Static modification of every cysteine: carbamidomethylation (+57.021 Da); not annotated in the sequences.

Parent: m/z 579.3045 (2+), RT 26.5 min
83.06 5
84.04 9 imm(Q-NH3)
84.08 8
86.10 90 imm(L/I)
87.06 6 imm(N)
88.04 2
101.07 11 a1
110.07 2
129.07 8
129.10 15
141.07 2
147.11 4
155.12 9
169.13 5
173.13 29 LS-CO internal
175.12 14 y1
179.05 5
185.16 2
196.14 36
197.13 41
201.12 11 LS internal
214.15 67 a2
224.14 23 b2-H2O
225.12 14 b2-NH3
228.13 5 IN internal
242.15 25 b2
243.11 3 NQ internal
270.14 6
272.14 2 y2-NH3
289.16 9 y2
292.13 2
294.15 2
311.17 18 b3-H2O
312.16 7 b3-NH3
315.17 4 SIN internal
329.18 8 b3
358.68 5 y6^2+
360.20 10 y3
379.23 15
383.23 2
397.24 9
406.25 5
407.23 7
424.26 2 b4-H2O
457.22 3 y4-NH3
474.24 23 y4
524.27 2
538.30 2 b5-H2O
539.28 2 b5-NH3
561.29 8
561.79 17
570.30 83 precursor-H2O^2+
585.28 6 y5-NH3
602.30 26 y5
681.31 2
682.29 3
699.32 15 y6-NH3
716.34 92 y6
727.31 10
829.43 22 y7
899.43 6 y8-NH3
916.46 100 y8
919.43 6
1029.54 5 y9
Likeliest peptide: QLSINQNANR
Estimated confidence: 99%
Also possible: none
Mods: none
Theoretical neutral mass: 1156.5949 Da
Mass error: -0.4 ppm
Cleavages seen: 9 of 9
From protein: Cytosolic heat shock protein 70 (GL50803_0088765, A8BCR6)
Protein positions: 509-518
Organism: Giardia intestinalis
Order not shown by the fragments: none

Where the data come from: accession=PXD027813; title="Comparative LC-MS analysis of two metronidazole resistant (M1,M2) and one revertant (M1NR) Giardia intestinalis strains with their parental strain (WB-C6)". The sample was obtained from Giardia lamblia ATCC 50803. The sample: material: trophozoite cells; medium: TYI-S-33; strain: WB-C6; genotype: parental, metronidazole sensitive. The digesting enzyme was trypsin. Spectra from Q Exactive Plus, fragmentation method HCD.